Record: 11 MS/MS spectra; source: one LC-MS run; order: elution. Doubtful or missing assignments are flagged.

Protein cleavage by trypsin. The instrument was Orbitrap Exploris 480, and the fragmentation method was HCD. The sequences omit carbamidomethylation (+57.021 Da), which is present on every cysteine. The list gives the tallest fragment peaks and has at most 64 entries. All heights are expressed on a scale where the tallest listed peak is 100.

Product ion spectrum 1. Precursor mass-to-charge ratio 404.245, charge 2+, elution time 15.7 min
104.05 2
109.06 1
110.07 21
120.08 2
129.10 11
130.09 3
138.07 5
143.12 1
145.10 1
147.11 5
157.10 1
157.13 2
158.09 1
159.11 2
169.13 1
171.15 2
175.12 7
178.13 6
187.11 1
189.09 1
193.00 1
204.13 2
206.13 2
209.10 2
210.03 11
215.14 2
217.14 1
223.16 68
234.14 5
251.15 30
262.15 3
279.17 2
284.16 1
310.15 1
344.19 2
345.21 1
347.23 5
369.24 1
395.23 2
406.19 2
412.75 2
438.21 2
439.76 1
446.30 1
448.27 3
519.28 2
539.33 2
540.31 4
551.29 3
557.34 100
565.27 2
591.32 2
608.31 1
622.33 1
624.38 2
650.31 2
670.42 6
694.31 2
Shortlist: no peptide assigned

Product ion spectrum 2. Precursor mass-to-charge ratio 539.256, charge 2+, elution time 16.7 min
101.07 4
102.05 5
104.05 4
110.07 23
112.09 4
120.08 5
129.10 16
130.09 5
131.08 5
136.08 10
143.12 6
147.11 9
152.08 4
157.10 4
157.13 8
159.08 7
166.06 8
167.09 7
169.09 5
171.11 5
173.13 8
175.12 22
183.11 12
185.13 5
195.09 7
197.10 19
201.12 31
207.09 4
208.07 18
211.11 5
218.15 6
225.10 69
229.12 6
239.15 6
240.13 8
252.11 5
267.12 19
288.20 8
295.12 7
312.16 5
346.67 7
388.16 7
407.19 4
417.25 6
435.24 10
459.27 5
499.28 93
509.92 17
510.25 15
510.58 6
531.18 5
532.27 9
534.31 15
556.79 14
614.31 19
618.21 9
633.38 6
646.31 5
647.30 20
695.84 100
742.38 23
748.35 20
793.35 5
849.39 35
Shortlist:
#1 EVTTDDELR (prob. 99%)
Assigned peaks: 102.05 is a1, 112.09 is Imm-R-NH3, 175.12 is y1, 201.12 is a2, 211.11 is b2-H2O, 229.12 is b2, 288.20 is y2, 312.16 is b3-H2O, 417.25 is y3, 532.27 is y4, 647.30 is y5, 748.35 is y6, 849.39 is y7

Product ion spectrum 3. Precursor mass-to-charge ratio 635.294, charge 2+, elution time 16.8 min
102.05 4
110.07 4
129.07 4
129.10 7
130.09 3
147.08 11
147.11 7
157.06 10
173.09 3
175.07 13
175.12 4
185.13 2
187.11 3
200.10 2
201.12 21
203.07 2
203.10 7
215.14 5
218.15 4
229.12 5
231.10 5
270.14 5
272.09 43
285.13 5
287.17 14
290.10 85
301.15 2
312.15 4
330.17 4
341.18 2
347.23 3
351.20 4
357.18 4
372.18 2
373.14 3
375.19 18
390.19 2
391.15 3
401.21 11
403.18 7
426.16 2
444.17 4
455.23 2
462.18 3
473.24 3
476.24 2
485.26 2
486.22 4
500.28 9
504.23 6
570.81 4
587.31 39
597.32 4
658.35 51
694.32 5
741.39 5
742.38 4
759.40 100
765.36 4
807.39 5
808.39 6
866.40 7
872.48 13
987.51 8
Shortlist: no confident match

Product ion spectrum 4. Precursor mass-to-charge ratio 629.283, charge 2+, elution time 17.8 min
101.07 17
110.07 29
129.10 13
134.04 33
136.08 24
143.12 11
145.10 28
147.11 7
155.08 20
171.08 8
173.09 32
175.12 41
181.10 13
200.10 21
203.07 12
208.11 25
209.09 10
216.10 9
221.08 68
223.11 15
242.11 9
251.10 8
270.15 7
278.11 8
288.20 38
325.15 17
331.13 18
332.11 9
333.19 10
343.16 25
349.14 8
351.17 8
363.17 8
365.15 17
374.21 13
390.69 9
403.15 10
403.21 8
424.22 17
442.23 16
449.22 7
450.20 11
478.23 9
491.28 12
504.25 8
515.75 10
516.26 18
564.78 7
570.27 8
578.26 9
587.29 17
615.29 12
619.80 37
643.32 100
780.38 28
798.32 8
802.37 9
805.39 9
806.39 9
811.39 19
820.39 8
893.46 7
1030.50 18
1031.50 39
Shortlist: unidentified

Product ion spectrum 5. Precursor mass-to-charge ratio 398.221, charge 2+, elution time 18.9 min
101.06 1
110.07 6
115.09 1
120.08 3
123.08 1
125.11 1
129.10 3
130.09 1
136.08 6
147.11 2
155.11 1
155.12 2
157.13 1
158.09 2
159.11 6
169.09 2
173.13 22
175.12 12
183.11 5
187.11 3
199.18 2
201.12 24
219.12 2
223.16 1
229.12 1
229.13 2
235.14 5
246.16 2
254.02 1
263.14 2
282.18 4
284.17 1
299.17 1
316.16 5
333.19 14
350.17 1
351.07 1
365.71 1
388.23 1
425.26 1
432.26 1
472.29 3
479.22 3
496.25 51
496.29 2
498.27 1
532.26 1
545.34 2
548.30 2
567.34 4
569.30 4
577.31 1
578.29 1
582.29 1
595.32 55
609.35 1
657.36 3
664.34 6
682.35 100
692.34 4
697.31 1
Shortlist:
#1 ISVYSAR (prob. 95%)
Assigned peaks: 136.08 is Imm-Y, 158.09 is y1-NH3, 159.11 is internal SV-CO, 173.13 is a2, 175.12 is y1, 183.11 is b2-H2O, 187.11 is internal SV, 201.12 is b2, 229.13 is y2-NH3, 235.14 is internal VY-CO, 246.16 is y2, 263.14 is internal VY, 282.18 is b3-H2O, 316.16 is y3-NH3, 333.19 is y3, 350.17 is internal SVY, 479.22 is y4-NH3, 496.25 is y4, 577.31 is y5-H2O, 578.29 is y5-NH3, 595.32 is y5, 664.34 is y6-H2O, 682.35 is y6

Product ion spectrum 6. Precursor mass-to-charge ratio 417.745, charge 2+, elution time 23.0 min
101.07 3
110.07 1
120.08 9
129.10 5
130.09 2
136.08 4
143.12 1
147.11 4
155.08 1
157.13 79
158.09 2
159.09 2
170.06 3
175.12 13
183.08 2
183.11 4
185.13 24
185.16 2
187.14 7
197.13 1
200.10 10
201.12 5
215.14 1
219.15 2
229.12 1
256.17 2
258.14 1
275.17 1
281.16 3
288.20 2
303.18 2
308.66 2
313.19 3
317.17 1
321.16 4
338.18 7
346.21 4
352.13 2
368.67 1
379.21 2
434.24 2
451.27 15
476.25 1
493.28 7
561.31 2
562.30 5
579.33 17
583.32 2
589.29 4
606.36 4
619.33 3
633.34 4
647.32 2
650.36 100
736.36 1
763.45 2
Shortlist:
#1 AIAQIYR (prob. 98%)
Assigned peaks: 101.07 is Imm-Q, 136.08 is Imm-Y, 157.13 is a2, 158.09 is y1-NH3, 175.12 is y1, 185.13 is b2, 200.10 is internal AQ, 256.17 is b3, 313.19 is internal IAQ, 317.17 is y5-NH3^2+, 321.16 is y2-NH3, 338.18 is y2, 434.24 is y3-NH3, 451.27 is y3, 476.25 is internal AQIY, 561.31 is y4-H2O, 562.30 is y4-NH3, 579.33 is y4, 633.34 is y5-NH3, 650.36 is y5, 763.45 is y6

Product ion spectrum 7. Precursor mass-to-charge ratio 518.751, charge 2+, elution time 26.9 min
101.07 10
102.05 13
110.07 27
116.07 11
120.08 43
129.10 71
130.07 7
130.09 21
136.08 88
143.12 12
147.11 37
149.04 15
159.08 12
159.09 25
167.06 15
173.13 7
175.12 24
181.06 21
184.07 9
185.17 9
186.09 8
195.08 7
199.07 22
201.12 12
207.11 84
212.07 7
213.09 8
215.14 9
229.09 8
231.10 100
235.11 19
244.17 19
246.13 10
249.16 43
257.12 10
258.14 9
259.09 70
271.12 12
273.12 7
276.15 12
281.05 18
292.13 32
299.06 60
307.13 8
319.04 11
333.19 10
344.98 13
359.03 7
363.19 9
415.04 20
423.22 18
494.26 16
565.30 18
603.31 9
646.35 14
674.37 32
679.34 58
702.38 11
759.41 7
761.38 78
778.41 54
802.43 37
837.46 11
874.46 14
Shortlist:
#1 DEINAAFEK (prob. 95%)
Assigned peaks: 102.05 is Imm-E, 120.08 is Imm-F, 129.10 is y1-H2O, 130.09 is y1-NH3, 147.11 is y1, 258.14 is y2-H2O, 276.15 is y2, 423.22 is y3, 494.26 is y4, 565.30 is y5, 679.34 is y6

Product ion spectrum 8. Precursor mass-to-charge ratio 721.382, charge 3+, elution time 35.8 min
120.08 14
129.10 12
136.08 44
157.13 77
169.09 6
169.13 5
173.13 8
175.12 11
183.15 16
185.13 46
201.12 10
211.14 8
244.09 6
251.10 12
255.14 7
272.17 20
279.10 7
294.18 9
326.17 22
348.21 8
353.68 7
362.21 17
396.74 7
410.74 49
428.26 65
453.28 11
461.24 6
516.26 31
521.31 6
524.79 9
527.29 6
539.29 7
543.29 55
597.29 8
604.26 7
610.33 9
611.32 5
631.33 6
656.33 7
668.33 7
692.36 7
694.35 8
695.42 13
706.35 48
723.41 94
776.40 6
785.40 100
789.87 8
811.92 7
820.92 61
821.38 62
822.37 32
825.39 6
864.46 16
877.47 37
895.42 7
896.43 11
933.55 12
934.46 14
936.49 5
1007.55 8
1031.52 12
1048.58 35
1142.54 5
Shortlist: unknown

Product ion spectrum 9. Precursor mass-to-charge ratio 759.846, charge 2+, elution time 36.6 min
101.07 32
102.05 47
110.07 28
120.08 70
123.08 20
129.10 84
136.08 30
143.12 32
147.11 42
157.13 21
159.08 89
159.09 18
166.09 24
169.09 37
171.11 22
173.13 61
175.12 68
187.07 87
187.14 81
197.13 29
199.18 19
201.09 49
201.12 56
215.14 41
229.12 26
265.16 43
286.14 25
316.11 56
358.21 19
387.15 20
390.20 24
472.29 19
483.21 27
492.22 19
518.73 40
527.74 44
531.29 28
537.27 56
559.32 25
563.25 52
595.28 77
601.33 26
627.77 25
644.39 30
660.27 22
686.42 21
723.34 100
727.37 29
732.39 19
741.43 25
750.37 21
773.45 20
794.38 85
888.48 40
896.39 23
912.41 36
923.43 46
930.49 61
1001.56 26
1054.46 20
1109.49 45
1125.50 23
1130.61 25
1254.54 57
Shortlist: no peptide assigned

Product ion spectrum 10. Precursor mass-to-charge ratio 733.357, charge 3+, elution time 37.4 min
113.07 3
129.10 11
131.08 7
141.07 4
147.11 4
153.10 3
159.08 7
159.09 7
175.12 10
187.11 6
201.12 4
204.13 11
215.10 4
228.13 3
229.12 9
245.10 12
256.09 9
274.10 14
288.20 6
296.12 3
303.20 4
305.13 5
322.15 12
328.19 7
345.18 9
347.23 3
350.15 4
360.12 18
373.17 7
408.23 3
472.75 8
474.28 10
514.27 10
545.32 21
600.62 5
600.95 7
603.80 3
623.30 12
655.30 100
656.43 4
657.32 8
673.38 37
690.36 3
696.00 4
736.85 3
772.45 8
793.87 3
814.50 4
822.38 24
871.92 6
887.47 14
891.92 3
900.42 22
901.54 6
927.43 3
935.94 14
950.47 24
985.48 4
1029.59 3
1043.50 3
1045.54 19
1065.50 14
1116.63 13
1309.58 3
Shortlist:
#1 LDVAGVGNHEFDEGRAELNR (prob. 99%)
Assigned peaks: 175.12 is y1, 201.12 is a2, 228.13 is internal VAG, 229.12 is b2, 328.19 is b3, 408.23 is y7^2+, 472.75 is y8^2+, 603.80 is y10^2+, 657.32 is y18^3+, 736.85 is y12^2+, 793.87 is y13^2+, 822.38 is y14^2+, 871.92 is y15^2+, 891.92 is y16-NH3^2+, 900.42 is y16^2+, 927.43 is y17-NH3^2+, 935.94 is y17^2+, 985.48 is y18^2+
Probable co-eluting peptide: WYSQSGTPIVTVK, charge 2, m/z 733.39; its peaks: 147.11 is y1, 347.23 is y3, 350.15 is b2, 814.50 is y8, 901.54 is y9, 1029.59 is y10, 1116.63 is y11

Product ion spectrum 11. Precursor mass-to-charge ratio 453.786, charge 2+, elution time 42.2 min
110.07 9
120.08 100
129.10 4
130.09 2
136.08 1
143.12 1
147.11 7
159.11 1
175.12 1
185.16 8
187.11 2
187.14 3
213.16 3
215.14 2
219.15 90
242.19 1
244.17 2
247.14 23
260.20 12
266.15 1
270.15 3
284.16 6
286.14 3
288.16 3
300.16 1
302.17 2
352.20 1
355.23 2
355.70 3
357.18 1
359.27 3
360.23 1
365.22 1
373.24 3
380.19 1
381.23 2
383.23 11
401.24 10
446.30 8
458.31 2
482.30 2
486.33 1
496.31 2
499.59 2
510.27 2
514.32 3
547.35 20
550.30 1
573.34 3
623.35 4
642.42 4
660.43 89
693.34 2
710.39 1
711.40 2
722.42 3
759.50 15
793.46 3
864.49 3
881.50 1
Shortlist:
#1 FVLTSVIK (prob. 99%)
Assigned peaks: 120.08 is Imm-F, 129.10 is y1-H2O, 130.09 is y1-NH3, 147.11 is y1, 159.11 is internal SV-CO, 187.11 is internal SV, 215.14 is y4-NH3^2+, 219.15 is a2, 242.19 is y2-H2O, 247.14 is b2, 260.20 is y2, 270.15 is internal TSV-H2O, 284.16 is internal LTS-H2O, 288.16 is internal TSV, 302.17 is internal LTS, 359.27 is y3, 360.23 is b3, 401.24 is internal VLTS, 446.30 is y4, 547.35 is y5, 642.42 is y6-H2O, 660.43 is y6, 759.50 is y7
Probable co-eluting peptide: VLADVAAVLEHPK, charge 3, m/z 454.60; its peaks: 213.16 is b2, 244.17 is y2, 381.23 is y3, 510.27 is y4, 623.35 is y5, 722.42 is y6, 793.46 is y7, 864.49 is y8